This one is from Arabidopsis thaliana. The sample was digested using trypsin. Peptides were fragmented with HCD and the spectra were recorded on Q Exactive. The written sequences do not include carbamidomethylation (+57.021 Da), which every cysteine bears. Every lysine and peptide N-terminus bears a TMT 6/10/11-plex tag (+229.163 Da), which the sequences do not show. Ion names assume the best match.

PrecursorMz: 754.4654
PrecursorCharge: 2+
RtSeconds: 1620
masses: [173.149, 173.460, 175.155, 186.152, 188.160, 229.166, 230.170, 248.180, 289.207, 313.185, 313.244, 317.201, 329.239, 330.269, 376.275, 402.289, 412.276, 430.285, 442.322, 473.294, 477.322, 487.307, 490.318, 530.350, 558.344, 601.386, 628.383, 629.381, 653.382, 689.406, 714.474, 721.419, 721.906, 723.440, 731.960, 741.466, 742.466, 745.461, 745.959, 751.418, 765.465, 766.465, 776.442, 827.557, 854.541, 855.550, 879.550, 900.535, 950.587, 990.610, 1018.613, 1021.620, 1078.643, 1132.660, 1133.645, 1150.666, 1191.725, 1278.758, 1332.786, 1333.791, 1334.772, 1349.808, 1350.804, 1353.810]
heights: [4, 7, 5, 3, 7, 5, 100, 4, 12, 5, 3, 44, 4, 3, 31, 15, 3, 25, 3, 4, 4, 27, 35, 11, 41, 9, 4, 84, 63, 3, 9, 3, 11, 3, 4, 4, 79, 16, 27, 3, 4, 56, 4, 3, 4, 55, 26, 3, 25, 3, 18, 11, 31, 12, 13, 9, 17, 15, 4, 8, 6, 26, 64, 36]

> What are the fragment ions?
376.275 y1 +K; 490.318 y2 +N; 653.382 y3 +Y; 766.465 y4 +I; 879.550 y5 +I; 950.587 y6 +A; 1021.620 y7 +A; 1078.643 y8 +G; 1191.725 y9 +L; 317.201 b1 +S; 430.285 b2 +L; 487.307 b3 +G; 558.344 b4 +A; 629.381 b5 +A; 742.466 b6 +I; 855.550 b7 +I; 1018.613 b8 +Y; 1132.660 b9 +N; 473.294 y2-NH3; 412.276 b2-H2O; 289.207 a1; 402.289 a2; 530.350 a4; 601.386 a5; 714.474 a6; 827.557 a7; 745.461 parent-H2O++; 745.959 parent-NH3++; 313.185 int LGAA; 230.170 intact tag

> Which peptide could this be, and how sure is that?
{"SLGAAIIYNK": "confident"}

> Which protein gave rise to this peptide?
Probable aquaporin PIP2-5 (PIP2-5, Q9SV31), residues 231 to 240 (not unique: other genes encoding it, 8).

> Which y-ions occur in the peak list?
y1, y2, y3, y4, y5, y6, y7, y8 and y9.

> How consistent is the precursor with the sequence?
The computed m/z is 754.4661; the error is therefore -0.9 ppm.